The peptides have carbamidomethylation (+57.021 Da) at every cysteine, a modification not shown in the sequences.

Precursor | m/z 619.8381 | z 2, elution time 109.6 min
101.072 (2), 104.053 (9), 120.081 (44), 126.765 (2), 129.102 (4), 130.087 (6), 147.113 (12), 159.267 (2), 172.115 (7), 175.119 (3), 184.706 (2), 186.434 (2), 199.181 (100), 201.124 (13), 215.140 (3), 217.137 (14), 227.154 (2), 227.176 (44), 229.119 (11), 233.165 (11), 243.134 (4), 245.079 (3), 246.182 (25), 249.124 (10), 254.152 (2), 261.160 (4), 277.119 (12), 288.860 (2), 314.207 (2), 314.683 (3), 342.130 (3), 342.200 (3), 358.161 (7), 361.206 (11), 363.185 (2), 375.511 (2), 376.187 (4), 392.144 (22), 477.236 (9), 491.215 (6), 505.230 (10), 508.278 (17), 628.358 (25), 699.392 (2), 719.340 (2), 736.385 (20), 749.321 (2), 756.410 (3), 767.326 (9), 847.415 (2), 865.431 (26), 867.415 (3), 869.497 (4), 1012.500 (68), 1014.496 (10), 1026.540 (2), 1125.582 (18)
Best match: ILFEDIFDVK (confidence 0.99)
Chemical formula: C60H91N11O17
Calculated monoisotopic mass: 1237.6594 Da
Share of listed intensity explained: 79%
Neutral mass: 1237.662 Da
Order not shown by the fragments: D5-I6
Fragment matches: 147.113: y1 +K, 246.182: y2 +V, 361.206: y3 +D, 508.278: y4 +F, 736.385: y6 +DI, 865.431: y7 +E, 1012.500: y8 +F, 1125.582: y9 +L, 227.176: b2 +IL, 129.102: y1-H2O, 130.087: y1-NH3, 847.415: y7-H2O, 199.181: a2, 201.124: internal DI-CO, 229.119: internal DI, 233.165: internal LF-CO, 245.079: internal ED, 249.124: internal FE-CO, 261.160: internal LF, 277.119: internal FE, 358.161: internal EDI, 376.187: internal DIF, 392.144: internal FED, 491.215: internal DIFD, 505.230: internal LFED, 120.081: immonium F

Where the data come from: The sample material stems from Homo sapiens. Conditions of this sample: material: cultured cells; method: SILAC triplex (light, medium, heavy), Q Exactive HCD DDA; mixed cell types: embryonic stem cells, embryonic stem cell-derived MSC, bone marrow-derived MSC; extract: chromatin-bound protein fraction; fraction: 1. Acquired with HCD fragmentation.